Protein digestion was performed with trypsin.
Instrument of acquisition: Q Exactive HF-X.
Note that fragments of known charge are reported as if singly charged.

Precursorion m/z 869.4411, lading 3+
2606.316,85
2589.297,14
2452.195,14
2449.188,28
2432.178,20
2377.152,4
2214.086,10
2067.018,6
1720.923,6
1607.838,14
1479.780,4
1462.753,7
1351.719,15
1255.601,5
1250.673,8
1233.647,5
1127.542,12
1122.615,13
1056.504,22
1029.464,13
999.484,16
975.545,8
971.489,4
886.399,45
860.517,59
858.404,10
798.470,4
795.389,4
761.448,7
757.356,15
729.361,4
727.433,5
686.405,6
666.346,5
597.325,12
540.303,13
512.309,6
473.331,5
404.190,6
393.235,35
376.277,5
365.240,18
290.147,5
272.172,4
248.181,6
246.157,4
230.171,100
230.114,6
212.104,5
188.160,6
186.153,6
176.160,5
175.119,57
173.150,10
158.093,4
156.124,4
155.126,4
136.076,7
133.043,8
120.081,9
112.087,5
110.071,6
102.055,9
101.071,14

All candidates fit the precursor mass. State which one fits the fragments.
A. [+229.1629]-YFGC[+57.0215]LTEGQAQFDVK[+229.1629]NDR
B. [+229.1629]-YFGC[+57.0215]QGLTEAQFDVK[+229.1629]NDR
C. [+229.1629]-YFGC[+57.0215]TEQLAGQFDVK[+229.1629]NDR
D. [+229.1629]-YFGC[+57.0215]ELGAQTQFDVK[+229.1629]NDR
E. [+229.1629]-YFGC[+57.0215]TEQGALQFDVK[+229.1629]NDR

Selected: D, [+229.1629]-YFGC[+57.0215]ELGAQTQFDVK[+229.1629]NDR. Looking at matched b and y ions, we get 16 for A, 15 for B, 16 for C, 23 for D and 16 for E.

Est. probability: 99%
Ion assignments:
y1	175.119
y2	290.147
y3	404.190
y4	761.448
y5	860.517
y6	975.545
y7	1122.615
y8	1250.673
y9	1351.719
y10	1479.780
y12	1607.838
y13	1720.923
y16	2067.018
y17	2214.086
b1	393.235
b2	540.303
b3	597.325
b4	757.356
b5	886.399
b6	999.484
b7	1056.504
b8	1127.542
b9	1255.601
y1-NH3	158.093
y8-NH3	1233.647
y10-NH3	1462.753
a1	365.240
a2	512.309
a4	729.361
a5	858.404
a6	971.489
precursor	2606.316
QT-H2O internal	212.104
QT internal	230.114
DVK[+229.1629]N internal	686.405
immonium Q	101.071
immonium E	102.055
immonium R-NH3	112.087
immonium F	120.081
immonium C(cam)	133.043
immonium Y	136.076
cleaved tag	230.171